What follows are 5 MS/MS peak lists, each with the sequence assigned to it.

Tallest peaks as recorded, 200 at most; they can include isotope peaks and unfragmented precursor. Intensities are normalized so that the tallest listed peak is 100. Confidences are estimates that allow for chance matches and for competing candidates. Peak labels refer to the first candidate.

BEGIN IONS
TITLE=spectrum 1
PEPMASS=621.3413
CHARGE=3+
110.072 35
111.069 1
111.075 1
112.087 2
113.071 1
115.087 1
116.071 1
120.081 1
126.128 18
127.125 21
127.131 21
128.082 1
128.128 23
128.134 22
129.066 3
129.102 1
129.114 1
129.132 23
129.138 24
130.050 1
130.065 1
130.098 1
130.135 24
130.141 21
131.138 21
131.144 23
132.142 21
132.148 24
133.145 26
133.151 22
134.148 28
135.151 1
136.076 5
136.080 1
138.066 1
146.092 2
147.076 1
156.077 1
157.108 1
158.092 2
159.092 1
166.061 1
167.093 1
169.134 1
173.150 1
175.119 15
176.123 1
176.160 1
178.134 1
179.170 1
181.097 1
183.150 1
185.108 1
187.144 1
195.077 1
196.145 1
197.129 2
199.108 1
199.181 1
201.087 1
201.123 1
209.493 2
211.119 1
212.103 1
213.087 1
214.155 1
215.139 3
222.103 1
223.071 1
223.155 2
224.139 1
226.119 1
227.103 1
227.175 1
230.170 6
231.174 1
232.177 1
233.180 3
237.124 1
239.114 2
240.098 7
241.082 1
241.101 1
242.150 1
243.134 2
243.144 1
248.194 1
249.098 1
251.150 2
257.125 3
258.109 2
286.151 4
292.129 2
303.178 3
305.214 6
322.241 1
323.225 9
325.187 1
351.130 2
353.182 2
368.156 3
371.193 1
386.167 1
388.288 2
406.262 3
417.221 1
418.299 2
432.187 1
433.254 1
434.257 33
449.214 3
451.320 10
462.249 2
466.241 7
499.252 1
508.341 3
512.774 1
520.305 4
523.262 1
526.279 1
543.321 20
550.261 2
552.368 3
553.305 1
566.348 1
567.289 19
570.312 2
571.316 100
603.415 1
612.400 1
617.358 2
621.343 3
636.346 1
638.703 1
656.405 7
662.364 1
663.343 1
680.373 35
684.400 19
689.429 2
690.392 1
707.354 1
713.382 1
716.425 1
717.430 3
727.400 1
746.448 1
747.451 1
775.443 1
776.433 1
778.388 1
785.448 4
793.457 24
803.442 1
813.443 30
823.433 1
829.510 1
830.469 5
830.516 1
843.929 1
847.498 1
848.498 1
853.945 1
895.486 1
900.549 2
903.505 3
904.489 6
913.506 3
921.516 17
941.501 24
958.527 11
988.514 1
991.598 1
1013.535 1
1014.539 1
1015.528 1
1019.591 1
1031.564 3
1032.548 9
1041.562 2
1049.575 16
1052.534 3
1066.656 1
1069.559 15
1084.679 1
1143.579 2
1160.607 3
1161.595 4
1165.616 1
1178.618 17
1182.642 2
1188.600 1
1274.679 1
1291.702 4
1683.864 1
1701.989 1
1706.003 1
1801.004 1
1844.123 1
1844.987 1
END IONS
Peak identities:
y_1 +R	175.119
y_2 +Q	303.178
y_3 +Y	466.241
y_4 +T	567.289
y_5 +L	680.373
y_6 +I	793.457
y_7 +Q	921.516
y_8 +Q	1049.575
y_9 +E	1178.618
y_10 +I	1291.702
b_1 +[+304.2071]-E	434.257
b_2 +H	571.316
b_3 +I	684.400
b_4 +E	813.443
b_5 +Q	941.501
b_6 +Q	1069.559
b_7 +I	1182.642
y_1-H2O	157.108
y_1-NH3	158.092
y_2-NH3	286.151
y_3-NH3	449.214
y_4-NH3	550.261
y_5-H2O	662.364
y_5-NH3	663.343
y_6-H2O	775.443
y_6-NH3	776.433
y_7-H2O	903.505
y_7-NH3	904.489
y_8-H2O	1031.564
y_8-NH3	1032.548
y_9-H2O	1160.607
y_9-NH3	1161.595
y_10-NH3	1274.679
b_2-H2O	553.305
b_5-H2O++	462.249
b_6-NH3	1052.534
b_6-H2O++	526.279
b_7-NH3	1165.616
a_1	406.262
a_2	543.321
a_3	656.405
a_4	785.448
a_5	913.506
a_6	1041.562
prec+++	621.343
LT-CO internal	187.144
LT-H2O internal	197.129
IL-CO internal	199.181
QI-CO internal	214.155
LT internal	215.139
HI-CO internal	223.155
IL internal	227.175
EQ-H2O internal	240.098
QI internal	242.150
IE internal	243.134
HI internal	251.150
QQ internal	257.125
EQ internal	258.109
YQ internal	292.129
IEQ-H2O internal	353.182
EQQ-H2O internal	368.156
IEQ internal	371.193
EQQ internal	386.167
IEQQ internal	499.252
Imm-H	110.072
Imm-R-NH3	112.087
Imm-R	129.114
Imm-Y	136.076
intact tag	305.214
reporter	126.128
reporter	127.125
reporter	127.131
reporter	128.128
reporter	128.134
reporter	129.132
reporter	129.138
reporter	130.135
reporter	130.141
reporter	131.138
reporter	131.144
reporter	132.142
reporter	132.148
reporter	133.145
reporter	133.151
reporter	134.148
reporter	135.151
Imm-H iso1	111.075
y_1 iso1	176.123
EQ-H2O internal iso1	241.101
Peptide: [+304.2071]-EHIEQQILTYQR - near certain, 99%

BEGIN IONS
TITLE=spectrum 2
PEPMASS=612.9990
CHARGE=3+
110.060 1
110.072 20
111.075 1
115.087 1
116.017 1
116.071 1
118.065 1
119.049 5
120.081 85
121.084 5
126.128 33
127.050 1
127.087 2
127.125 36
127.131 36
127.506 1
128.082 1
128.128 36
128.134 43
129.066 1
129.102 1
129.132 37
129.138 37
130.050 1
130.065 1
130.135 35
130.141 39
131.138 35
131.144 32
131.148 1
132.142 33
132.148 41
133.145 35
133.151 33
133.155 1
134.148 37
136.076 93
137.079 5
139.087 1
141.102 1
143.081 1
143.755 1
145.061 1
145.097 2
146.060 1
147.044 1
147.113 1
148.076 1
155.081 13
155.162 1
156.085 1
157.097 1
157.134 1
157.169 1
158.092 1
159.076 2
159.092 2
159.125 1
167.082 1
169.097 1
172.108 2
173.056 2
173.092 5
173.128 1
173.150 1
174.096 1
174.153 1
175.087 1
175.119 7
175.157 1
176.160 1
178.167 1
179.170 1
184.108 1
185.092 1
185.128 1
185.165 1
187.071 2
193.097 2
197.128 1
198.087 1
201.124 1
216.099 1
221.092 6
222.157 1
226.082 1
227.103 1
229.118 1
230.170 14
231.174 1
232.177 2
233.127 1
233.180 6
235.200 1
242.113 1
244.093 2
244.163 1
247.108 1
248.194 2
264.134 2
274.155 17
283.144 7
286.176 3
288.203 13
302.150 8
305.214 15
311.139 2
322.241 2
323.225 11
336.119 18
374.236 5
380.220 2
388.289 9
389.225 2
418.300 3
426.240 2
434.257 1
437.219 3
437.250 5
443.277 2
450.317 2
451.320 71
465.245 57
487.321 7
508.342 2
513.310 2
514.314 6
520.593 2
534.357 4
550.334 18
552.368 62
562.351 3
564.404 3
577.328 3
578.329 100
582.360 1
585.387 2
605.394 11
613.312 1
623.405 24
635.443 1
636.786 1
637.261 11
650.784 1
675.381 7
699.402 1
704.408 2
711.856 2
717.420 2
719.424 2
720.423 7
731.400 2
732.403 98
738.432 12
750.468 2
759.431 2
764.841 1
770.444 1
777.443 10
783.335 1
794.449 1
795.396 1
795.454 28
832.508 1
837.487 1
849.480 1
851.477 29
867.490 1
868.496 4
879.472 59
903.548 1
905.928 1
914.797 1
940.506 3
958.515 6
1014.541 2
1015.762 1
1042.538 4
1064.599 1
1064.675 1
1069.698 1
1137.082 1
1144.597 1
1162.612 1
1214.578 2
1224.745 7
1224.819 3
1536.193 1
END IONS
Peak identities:
y_1 +K[+304.2071]	451.320
y_2 +T	552.368
y_3 +A	623.405
y_4 +D	738.432
y_5 +G	795.454
y_6 +Y	958.515
y_8 +GF	1162.612
b_1 +[+304.2071]-C[+57.0215]	465.245
b_2 +L	578.329
b_3 +P	675.381
b_4 +G	732.403
b_5 +F	879.472
b_6 +Y	1042.538
b_8 +GD	1214.578
y_2-H2O	534.357
y_3-H2O	605.394
y_4-H2O	720.423
y_5-H2O	777.443
y_5-H2O++	389.225
y_6-H2O	940.506
y_8-H2O	1144.597
a_1	437.250
a_2	550.334
a_4	704.408
a_5	851.477
a_6	1014.541
PG-CO internal	127.087
GD-CO internal	145.061
AT-CO internal	145.097
PG internal	155.081
DA-CO internal	159.076
GD internal	173.056
AT internal	173.092
DA internal	187.071
YG-CO internal	193.097
YG internal	221.092
GDA internal	244.093
FY-CO internal	283.144
PGF internal	302.150
FY internal	311.139
YGD internal	336.119
PGFYGD internal	637.261
Imm-F	120.081
Imm-Y	136.076
intact tag	305.214
reporter	126.128
reporter	127.125
reporter	127.131
reporter	128.128
reporter	128.134
reporter	129.132
reporter	129.138
reporter	130.135
reporter	130.141
reporter	131.138
reporter	131.144
reporter	131.148
reporter	132.142
reporter	132.148
reporter	133.145
reporter	133.151
reporter	133.155
reporter	134.148
Imm-F iso1	121.084
Imm-Y iso1	137.079
PG internal iso1	156.085
AT internal iso1	174.096
Peptide: [+304.2071]-C[+57.0215]LPGFYGDATK[+304.2071] - near certain, 99%

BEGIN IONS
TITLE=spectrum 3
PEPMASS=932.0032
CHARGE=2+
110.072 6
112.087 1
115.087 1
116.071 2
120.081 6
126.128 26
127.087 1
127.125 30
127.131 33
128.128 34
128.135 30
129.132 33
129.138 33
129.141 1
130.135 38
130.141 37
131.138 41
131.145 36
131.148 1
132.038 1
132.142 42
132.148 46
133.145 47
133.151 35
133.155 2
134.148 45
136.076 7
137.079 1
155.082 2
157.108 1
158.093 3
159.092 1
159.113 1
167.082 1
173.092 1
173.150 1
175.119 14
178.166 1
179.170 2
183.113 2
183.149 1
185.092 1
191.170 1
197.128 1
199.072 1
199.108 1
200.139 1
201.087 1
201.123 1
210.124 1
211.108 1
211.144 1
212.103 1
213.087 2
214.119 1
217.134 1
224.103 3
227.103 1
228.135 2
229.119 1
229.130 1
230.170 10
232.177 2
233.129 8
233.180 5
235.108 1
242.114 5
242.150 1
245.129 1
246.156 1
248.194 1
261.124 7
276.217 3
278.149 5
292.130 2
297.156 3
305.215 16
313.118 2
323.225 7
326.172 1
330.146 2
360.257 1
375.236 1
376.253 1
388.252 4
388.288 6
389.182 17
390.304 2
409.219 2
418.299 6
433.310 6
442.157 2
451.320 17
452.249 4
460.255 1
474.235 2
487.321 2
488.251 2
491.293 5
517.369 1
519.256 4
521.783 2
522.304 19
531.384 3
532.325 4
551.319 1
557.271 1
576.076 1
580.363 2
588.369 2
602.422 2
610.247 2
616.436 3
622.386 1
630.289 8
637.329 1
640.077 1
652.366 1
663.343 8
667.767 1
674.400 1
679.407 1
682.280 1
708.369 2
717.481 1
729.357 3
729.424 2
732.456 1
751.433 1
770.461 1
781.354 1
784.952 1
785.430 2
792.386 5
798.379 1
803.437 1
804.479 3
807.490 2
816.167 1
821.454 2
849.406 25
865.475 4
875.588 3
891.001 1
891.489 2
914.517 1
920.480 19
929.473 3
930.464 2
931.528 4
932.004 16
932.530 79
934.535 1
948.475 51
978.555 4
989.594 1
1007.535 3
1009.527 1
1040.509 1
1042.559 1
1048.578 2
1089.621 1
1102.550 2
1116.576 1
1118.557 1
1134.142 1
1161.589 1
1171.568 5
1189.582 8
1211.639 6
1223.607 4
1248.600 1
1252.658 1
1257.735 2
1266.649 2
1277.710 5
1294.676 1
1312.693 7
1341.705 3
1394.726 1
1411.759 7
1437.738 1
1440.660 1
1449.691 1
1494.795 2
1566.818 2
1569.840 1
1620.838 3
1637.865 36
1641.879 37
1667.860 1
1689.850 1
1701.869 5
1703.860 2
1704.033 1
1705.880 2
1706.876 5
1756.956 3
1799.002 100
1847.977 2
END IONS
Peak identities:
y_1 +R	175.119
y_2 +A	246.156
y_3 +Y	409.219
y_4 +I	522.304
y_5 +D	637.329
y_6 +A	708.369
y_7 +L	821.454
y_8 +I	934.535
y_9 +N	1048.578
y_10 +Y	1211.639
y_11 +T	1312.693
y_12 +V	1411.759
b_1 +[+304.2071]-M[+15.9949]	452.249
b_2 +V	551.319
b_3 +T	652.366
b_5 +YN	929.473
b_6 +I	1042.559
b_9 +LAD	1341.705
y_1-H2O	157.108
y_1-NH3	158.093
y_2-NH3	229.130
y_7-H2O	803.437
y_11-H2O	1294.676
y_12-NH3	1394.726
b_2-CH4SO	487.321
b_3-CH4SO	588.369
b_4-CH4SO	751.433
b_5-CH4SO	865.475
b_6-CH4SO	978.555
b_9-CH4SO	1277.710
prec++	932.004
Imm-R-NH3	112.087
Imm-Y	136.076
intact tag	305.215
reporter	126.128
reporter	127.125
reporter	127.131
reporter	128.128
reporter	128.135
reporter	129.132
reporter	129.138
reporter	129.141
reporter	130.135
reporter	130.141
reporter	131.138
reporter	131.145
reporter	131.148
reporter	132.142
reporter	132.148
reporter	133.145
reporter	133.151
reporter	133.155
reporter	134.148
Imm-Y iso1	137.079
Peptide: [+304.2071]-M[+15.9949]VTYNILADIYAR - very likely, 90%

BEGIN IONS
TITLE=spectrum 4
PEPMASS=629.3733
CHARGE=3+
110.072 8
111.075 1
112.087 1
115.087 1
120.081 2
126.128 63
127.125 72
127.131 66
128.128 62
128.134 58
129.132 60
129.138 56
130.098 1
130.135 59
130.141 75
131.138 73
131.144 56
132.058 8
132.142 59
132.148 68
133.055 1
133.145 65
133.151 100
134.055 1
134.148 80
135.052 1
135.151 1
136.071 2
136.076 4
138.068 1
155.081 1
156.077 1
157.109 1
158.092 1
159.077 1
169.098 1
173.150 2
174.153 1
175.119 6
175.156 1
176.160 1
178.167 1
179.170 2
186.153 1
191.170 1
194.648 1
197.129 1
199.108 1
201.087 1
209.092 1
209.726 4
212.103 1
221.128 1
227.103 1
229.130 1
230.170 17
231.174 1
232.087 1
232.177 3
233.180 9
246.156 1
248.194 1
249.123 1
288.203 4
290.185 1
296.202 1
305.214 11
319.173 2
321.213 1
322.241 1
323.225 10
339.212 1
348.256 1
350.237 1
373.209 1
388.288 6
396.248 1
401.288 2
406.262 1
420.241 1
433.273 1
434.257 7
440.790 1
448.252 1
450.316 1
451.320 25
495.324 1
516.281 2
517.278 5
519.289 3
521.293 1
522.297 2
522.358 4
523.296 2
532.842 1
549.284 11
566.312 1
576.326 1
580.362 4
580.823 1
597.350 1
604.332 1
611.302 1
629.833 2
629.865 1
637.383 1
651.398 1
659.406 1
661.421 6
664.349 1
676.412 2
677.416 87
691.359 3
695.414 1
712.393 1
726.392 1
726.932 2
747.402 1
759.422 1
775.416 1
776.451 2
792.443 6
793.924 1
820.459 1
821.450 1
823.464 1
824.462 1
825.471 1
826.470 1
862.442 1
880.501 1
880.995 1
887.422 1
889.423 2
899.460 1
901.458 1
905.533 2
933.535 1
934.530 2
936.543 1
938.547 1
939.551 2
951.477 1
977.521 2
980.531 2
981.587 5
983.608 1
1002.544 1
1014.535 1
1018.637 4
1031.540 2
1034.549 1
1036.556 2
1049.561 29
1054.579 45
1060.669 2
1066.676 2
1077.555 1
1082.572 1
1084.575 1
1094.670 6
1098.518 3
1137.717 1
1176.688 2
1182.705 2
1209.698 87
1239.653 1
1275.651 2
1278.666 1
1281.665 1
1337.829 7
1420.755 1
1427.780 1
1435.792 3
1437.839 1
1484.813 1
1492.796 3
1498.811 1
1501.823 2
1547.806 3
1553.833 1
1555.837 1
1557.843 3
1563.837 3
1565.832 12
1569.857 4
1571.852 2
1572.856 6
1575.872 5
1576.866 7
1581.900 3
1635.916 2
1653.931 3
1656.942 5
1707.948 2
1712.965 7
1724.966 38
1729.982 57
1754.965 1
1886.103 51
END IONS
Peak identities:
y_1 +K[+304.2071]	451.320
y_2 +E	580.362
y_3 +P	677.416
y_3++	339.212
y_4 +D	792.443
y_5 +L	905.533
y_6 +K[+304.2071]	1337.829
y_7++ +D	726.932
b_1 +[+304.2071]-E	434.257
b_2 +D	549.284
b_3 +K[+304.2071]	981.587
b_4 +L	1094.670
b_5 +D	1209.698
b_7 +PE	1435.792
y_3-H2O	659.406
y_4-NH3	775.416
a_1	406.262
a_2	521.293
a_4	1066.676
prec	1886.103
DK[+304.2071]L internal	661.421
DK[+304.2071]LD internal	776.451
intact tag	305.214
reporter	126.128
reporter	127.125
reporter	127.131
reporter	128.128
reporter	128.134
reporter	129.132
reporter	129.138
reporter	130.135
reporter	130.141
reporter	131.138
reporter	131.144
reporter	132.142
reporter	132.148
reporter	133.145
reporter	133.151
reporter	134.148
reporter	135.151
Peptide: [+304.2071]-EDK[+304.2071]LDPEK[+304.2071] - near certain, 99%

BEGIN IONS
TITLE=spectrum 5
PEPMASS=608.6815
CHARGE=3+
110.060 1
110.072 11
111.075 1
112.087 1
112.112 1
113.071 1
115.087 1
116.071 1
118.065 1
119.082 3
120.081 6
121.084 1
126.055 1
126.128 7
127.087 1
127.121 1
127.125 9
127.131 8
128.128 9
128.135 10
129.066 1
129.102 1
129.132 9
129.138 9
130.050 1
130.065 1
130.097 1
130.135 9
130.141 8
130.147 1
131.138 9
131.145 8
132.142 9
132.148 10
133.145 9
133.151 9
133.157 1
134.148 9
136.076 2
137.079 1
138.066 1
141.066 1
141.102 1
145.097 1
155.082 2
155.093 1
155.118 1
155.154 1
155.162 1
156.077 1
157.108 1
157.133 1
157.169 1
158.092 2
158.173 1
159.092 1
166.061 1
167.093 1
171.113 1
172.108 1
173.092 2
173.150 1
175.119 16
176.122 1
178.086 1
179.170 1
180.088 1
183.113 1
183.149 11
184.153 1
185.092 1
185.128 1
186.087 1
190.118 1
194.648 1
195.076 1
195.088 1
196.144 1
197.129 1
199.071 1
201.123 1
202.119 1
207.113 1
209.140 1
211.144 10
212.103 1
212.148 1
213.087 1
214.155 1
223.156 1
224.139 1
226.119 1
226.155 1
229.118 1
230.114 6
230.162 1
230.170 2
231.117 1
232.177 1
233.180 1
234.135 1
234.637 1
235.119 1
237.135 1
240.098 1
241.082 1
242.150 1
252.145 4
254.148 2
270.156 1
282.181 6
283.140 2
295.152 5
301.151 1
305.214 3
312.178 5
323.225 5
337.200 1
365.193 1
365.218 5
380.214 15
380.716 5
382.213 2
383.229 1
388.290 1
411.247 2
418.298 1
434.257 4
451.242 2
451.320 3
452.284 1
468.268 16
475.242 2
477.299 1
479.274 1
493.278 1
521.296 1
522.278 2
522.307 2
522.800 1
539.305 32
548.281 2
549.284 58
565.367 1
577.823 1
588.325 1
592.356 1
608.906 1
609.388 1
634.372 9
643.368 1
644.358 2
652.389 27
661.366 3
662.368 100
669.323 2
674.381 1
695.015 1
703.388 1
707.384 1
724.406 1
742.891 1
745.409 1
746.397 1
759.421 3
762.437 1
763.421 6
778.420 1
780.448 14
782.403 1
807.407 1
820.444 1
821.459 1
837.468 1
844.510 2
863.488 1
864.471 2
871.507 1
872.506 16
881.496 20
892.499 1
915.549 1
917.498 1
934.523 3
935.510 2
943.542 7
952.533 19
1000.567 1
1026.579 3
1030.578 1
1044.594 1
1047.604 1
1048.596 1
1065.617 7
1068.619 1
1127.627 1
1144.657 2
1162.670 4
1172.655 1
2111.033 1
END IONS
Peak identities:
y_1 +R	175.119
y_2 +H	312.178
y_3 +V	411.247
y_4 +G	468.268
y_4++	234.637
y_5 +A	539.305
y_5++	270.156
y_6 +L	652.389
y_7 +Q	780.448
y_8 +T	881.496
y_9 +A	952.533
y_10 +L	1065.617
y_11 +P	1162.670
b_1 +[+304.2071]-E	434.257
b_2 +D	549.284
b_3 +I	662.368
b_4 +P	759.421
b_5 +L	872.506
b_6 +A	943.542
b_7 +T	1044.594
b_8 +Q	1172.655
y_1-H2O	157.108
y_1-NH3	158.092
y_2-NH3	295.152
y_4-NH3	451.242
y_5-NH3	522.278
y_7-NH3	763.421
y_7-NH3++	382.213
y_8-H2O	863.488
y_8-NH3	864.471
y_9-H2O	934.523
y_9-NH3	935.510
y_10-H2O	1047.604
y_11-H2O	1144.657
b_3-H2O	644.358
b_7-H2O	1026.579
a_3	634.372
a_5	844.510
a_6	915.549
AG internal	129.066
AT-CO internal	145.097
AT-H2O internal	155.082
LA-CO internal	157.133
AT internal	173.092
IP-CO internal	183.149
LA internal	185.128
DI-CO internal	201.123
TQ-CO internal	202.119
VH-CO internal	209.140
IP internal	211.144
TQ-H2O internal	212.103
QL-CO internal	214.155
DI internal	229.118
TQ internal	230.114
VH internal	237.135
QL internal	242.150
PLA internal	282.181
ATQ-H2O internal	283.140
ATQ internal	301.151
AGVH internal	365.193
PLAT internal	383.229
Imm-H	110.072
Imm-R-NH3	112.087
intact tag	305.214
reporter	126.128
reporter	127.121
reporter	127.125
reporter	127.131
reporter	128.128
reporter	128.135
reporter	129.132
reporter	129.138
reporter	130.135
reporter	130.141
reporter	130.147
reporter	131.138
reporter	131.145
reporter	132.142
reporter	132.148
reporter	133.145
reporter	133.151
reporter	133.157
reporter	134.148
Imm-H iso1	111.075
y_1 iso1	176.122
IP-CO internal iso1	184.153
IP internal iso1	212.148
TQ internal iso1	231.117
Peptide: [+304.2071]-EDIPLATQLAGVHR - near certain, 99%

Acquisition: The sample originates from Python bivittatus. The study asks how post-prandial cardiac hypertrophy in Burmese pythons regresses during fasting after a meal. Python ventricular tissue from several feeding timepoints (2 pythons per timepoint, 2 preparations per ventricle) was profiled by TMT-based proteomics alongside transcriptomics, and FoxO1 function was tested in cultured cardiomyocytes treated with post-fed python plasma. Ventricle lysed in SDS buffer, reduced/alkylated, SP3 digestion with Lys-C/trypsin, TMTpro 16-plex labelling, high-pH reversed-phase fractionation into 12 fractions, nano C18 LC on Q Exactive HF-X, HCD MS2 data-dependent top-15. Proteins were subjected to digestion with trypsin. Note that the instrument was Q Exactive HF-X. Multiply charged fragments may be listed at their singly charged m/z, since the data were charge-deconvoluted.